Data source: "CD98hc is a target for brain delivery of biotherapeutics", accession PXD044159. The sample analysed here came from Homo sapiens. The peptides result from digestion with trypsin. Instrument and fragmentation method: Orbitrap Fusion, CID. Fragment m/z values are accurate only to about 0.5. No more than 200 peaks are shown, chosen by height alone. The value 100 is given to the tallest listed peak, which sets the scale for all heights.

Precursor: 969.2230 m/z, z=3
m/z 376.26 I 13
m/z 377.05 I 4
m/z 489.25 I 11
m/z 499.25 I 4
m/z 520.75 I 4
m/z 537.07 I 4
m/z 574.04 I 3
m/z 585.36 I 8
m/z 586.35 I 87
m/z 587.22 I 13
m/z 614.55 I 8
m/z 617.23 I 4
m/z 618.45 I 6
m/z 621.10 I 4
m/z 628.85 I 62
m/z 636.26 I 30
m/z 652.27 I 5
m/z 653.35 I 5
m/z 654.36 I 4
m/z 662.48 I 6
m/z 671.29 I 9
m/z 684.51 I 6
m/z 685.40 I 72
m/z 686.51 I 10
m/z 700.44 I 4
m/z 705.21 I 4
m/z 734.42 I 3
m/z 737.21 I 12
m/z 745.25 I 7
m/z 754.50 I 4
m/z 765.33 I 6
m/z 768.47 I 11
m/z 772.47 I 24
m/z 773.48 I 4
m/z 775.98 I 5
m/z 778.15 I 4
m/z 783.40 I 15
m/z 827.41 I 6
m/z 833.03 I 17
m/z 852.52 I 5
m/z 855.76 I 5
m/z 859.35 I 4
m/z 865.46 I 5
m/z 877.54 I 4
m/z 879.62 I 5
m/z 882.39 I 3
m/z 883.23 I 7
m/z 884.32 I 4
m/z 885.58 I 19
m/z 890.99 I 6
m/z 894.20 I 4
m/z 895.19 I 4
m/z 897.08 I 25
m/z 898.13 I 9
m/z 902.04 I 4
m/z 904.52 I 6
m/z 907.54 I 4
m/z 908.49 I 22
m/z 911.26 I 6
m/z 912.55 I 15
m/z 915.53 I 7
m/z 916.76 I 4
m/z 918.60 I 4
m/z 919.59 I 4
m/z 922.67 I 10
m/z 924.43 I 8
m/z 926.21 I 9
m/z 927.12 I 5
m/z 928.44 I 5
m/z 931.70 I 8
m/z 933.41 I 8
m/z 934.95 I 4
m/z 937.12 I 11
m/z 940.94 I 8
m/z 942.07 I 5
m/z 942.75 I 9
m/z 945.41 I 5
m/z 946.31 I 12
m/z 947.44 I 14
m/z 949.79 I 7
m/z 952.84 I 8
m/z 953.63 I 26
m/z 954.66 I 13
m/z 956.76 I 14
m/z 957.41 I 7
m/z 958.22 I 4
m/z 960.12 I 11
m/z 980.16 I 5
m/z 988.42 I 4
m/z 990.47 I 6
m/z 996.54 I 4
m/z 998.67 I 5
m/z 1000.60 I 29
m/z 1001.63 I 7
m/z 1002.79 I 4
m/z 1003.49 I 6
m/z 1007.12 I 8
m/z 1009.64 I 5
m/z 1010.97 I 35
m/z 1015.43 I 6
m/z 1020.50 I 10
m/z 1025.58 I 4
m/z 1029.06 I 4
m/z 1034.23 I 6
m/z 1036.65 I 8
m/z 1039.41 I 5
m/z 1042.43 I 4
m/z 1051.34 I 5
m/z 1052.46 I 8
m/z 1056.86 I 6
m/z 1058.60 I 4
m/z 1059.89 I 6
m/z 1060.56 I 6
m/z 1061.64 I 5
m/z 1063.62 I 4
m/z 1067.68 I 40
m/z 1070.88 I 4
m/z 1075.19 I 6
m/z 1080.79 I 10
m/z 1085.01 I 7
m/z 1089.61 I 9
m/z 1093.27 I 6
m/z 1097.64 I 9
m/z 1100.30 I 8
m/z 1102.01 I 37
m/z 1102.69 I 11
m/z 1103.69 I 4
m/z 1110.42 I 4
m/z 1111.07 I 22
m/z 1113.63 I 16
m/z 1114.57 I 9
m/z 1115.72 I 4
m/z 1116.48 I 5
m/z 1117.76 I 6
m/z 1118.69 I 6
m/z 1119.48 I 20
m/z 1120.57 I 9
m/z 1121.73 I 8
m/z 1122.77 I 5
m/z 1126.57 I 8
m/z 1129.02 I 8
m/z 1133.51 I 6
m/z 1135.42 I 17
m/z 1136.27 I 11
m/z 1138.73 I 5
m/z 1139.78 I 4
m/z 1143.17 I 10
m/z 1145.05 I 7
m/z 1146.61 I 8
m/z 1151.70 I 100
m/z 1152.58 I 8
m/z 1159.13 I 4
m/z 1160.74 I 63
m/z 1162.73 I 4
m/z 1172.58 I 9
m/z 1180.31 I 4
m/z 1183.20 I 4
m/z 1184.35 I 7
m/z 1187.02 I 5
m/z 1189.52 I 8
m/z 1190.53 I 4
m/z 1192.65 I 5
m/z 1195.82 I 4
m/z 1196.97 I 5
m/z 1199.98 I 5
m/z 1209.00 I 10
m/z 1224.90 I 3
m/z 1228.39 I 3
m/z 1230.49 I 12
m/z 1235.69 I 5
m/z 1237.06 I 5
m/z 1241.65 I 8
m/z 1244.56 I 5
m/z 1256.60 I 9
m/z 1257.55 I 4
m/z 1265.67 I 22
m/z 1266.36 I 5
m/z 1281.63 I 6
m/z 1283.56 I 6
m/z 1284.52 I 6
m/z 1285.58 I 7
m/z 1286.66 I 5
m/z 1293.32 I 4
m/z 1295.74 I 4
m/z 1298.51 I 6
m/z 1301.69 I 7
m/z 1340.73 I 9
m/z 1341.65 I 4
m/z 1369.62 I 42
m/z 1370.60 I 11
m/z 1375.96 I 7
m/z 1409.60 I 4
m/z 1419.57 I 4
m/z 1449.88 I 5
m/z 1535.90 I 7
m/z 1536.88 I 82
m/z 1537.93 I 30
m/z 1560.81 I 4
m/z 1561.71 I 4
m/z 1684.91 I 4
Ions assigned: 376.26 (y1); 489.25 (y2); 586.35 (y3); 587.22 (y3 M+1); 628.85 (b9++); 636.26 (b3); 685.40 (y4); 686.51 (y4 M+1); 737.21 (b4); 772.47 (y5); 773.48 (y5 M+1); 783.40 (b12++); 833.03 (b13++); 885.58 (y6); 897.08 (b14++); 953.63 (b15++); 990.47 (b7); 1000.60 (y7); 1001.63 (y7 M+1); 1010.97 (b16++); 1036.65 (y17++); 1067.68 (b17++); 1102.01 (b18-H2O++); 1111.07 (b18++); 1113.63 (y8); 1114.57 (y8 M+1); 1119.48 (b8); 1120.57 (b8 M+1); 1151.70 (b19-H2O++); 1160.74 (b19++); 1209.00 (b20++); 1241.65 (y9); 1256.60 (b9 or b21-H2O++); 1265.67 (b21++); 1340.73 (y10); 1369.62 (b10); 1370.60 (b10 M+1); 1536.88 (y12); 1537.93 (y12 M+1)
Call: (tmt)-YQDTPGVEHIPVVQIDLSVPLK(tmt) (confident, 99%)
Modifications: a TMT 6/10/11-plex tag on the N-terminus and a TMT 6/10/11-plex tag on K22
Molecular formula: C128[13C]8H219N29[15N]2O38
Mass error: +3.6 ppm
Intensity explained: 51%
Bonds covered: 17 of 21
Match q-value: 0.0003
Protein: AP-3 complex subunit delta-1 (AP3D1, O14617)
Protein's organism: Homo sapiens